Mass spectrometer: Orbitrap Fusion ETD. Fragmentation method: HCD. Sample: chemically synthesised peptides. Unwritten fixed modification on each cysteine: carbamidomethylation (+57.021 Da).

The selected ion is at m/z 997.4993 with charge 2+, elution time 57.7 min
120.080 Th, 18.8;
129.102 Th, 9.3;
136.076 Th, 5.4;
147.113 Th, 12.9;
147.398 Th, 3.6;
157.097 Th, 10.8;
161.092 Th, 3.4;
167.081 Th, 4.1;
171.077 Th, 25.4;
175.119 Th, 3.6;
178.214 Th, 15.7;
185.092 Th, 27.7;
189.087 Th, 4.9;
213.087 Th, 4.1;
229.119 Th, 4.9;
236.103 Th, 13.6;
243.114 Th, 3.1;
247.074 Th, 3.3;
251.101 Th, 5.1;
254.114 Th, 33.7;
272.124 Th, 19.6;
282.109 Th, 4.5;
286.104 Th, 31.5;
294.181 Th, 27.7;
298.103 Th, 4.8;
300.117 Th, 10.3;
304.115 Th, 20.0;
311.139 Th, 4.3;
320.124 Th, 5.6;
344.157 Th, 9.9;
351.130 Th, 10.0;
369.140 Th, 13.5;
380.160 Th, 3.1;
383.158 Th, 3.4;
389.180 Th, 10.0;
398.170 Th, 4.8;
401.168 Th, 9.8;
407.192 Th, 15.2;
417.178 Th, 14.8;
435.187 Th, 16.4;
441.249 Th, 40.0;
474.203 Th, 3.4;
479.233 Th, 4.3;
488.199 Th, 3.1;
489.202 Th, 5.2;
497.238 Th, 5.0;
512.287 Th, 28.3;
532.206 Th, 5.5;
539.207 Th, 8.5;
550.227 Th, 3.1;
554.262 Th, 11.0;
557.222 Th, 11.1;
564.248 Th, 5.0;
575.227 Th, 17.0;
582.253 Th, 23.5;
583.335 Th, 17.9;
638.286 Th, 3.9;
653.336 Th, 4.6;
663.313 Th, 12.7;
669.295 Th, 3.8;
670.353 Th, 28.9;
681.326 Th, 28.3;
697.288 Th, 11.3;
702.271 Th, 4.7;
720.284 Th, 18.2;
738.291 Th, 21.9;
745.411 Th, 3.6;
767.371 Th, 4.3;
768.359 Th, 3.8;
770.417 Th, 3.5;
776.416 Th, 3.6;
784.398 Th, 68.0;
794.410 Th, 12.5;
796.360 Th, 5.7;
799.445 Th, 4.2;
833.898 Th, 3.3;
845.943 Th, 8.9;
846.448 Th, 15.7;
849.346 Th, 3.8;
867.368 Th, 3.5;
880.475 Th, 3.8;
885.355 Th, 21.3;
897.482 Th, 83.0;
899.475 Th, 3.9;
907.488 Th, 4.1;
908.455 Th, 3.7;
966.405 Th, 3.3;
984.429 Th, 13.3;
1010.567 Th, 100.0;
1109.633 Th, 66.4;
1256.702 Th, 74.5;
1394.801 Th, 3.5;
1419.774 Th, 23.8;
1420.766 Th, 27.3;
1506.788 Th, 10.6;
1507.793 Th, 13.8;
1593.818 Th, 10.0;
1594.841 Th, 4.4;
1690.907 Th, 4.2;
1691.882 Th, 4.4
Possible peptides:
1. TDPSSSYFVILNSAAFFK, probability 0.80
2. TDSPSSYFVILNSAAFFK, probability 0.20
Identified fragments (best match): 147.113 (y1) | 294.181 (y2) | 441.249 (y3) | 512.287 (y4) | 670.353 (y6) | 784.398 (y7) | 897.482 (y8) | 1010.567 (y9) | 1109.633 (y10) | 1256.702 (y11) | 1419.774 (y12) | 1506.788 (y13) | 1593.818 (y14) | 401.168 (b4) | 488.199 (b5) | 575.227 (b6) | 738.291 (b7) | 885.355 (b8) | 984.429 (b9) | 129.102 (y1-H2O) | 653.336 (y6-NH3) | 767.371 (y7-NH3) | 383.158 (b4-H2O) | 557.222 (b6-H2O) | 720.284 (b7-H2O) | 966.405 (b9-H2O) | 189.087 (a2) | 157.097 (internal PS-CO) | 167.081 (internal PS-H2O) | 185.092 (internal PS) | 213.087 (internal DP) | 251.101 (internal SY) | 254.114 (internal PSS-H2O) | 272.124 (internal PSS) | 282.109 (internal DPS-H2O) | 300.117 (internal DPS) | 311.139 (internal YF) | 344.157 (internal NSAA) | 380.160 (internal SYF-H2O) | 398.170 (internal SYF) | 497.238 (internal SYFV) | 669.295 (internal PSSSYF) | 120.080 (immonium F) | 136.076 (immonium Y) | 1420.766 (y12 M+1) | 1507.793 (y13 M+1) | 1594.841 (y14 M+1)